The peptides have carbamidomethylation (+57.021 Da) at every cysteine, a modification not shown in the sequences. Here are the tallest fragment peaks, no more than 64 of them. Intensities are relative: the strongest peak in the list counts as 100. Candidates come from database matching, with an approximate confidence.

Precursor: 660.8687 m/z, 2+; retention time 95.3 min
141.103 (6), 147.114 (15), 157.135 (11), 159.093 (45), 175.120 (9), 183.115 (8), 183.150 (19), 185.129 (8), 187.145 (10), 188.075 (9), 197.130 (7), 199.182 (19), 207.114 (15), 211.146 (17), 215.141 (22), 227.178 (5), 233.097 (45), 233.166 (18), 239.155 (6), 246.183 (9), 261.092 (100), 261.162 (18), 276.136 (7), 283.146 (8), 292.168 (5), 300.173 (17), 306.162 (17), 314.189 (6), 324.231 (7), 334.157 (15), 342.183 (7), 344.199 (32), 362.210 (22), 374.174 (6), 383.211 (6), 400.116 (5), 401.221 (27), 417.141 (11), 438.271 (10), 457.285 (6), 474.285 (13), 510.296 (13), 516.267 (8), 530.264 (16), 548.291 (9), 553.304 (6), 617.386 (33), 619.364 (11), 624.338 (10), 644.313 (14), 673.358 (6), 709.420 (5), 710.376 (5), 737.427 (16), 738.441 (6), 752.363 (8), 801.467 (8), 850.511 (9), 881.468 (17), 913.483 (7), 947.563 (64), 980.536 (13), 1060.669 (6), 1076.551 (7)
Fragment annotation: y1 = 147.11, y3 = 438.27, y4 = 553.30, y5 = 624.34, y6 = 737.43, y7 = 850.51, y8 = 947.56, y8^2 = 474.29, b2 = 261.09, b3 = 374.17, a2 = 233.10, IPL internal = 324.23, PLLAD internal = 510.30, PLLADY internal = 673.36
Top hit: MEIPLLADYKK
Certainty: 0.99
Formula: C61H101N13O17S; Calculated monoisotopic mass: 1319.7159 Da; Bond coverage: 8 of 10; Source protein: thioredoxin-dependent peroxiredoxin (Q1HPQ1); Species: Bombyx mori; Stretches of unproven order: M1-E2, Y9-K10

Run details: The sample was obtained from Bombyx mori. Experimental condition: material: whole animal; time: egg, freshly laid (white); stage: egg. Protein digestion was performed with trypsin. Instrument: Orbitrap Exploris 480; fragmentation: HCD.